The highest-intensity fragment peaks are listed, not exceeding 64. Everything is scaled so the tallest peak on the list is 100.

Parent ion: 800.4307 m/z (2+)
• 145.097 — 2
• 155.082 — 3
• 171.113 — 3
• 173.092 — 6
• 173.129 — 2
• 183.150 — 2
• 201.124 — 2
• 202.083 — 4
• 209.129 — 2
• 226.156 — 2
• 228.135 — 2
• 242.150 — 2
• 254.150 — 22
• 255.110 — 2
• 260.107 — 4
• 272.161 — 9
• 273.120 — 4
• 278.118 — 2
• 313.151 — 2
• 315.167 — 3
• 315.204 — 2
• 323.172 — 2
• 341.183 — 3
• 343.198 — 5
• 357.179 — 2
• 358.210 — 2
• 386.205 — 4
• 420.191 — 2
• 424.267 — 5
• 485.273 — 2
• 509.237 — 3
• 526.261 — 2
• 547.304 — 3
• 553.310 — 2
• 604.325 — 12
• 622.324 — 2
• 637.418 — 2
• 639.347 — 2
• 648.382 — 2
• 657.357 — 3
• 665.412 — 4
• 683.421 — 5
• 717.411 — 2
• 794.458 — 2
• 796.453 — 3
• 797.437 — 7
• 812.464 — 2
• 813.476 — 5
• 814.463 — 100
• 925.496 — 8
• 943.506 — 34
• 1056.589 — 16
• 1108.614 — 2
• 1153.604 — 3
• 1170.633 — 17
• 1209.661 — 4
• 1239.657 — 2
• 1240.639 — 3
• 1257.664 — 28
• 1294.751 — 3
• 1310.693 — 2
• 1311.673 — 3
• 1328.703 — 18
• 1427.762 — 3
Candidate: ATVASNLEPIGRIQM
Assignment confidence: very high, 99%
Mods: none | Calculated monoisotopic mass: 1598.8450 Da | Mass error: +1.1 ppm | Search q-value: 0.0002 | Protein: Guanine nucleotide-binding protein subunit beta-1 (gpb-1, P17343) | Residues: 31-45
Fragment annotation:
278.12: y2 +QM
547.30: y4 +RI
604.33: y5 +G
717.41: y6 +I
814.46: y7 +P
943.51: y8 +E
1056.59: y9 +L
1170.63: y10 +N
1257.66: y11 +S
1328.70: y12 +A
1427.76: y13 +V
173.09: b2 +AT
272.16: b3 +V
343.20: b4 +A
657.36: b7 +SNL
1209.66: b12
260.11: y2-H2O
797.44: y7-NH3
925.50: y8-H2O
1153.60: y10-NH3
1239.66: y11-H2O
1240.64: y11-NH3
1310.69: y12-H2O
1311.67: y12-NH3
155.08: b2-H2O
254.15: b3-H2O
526.26: b6-H2O
639.35: b7-H2O
145.10: a2
315.20: a4
171.11: internal-VA
173.13: internal-TV-CO
201.12: internal-TV
202.08: internal-SN
228.14: internal-NL
242.15: internal-IQ
255.11: internal-ASN-H2O
273.12: internal-ASN
315.17: internal-SNL
357.18: internal-NLE
386.21: internal-ASNL
424.27: internal-PIGR
665.41: internal-PIGRIQ

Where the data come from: Source organism: Caenorhabditis elegans. Sample conditions: strain: syp-4::ha(ie29); gfp::cosa-1(meIs8); genotype: HA-tagged SYP-4, GFP-tagged COSA-1; material: meiotic nuclei from germline; time: young adult (48 hours after L1); medium: peptone-enriched nematode growth medium with E. coli OP50; treatment: bait: anti-HA antibody (SYP-4::HA); extract: anti-HA immunoprecipitation, in-gel digestion. Enzyme: chymotrypsin.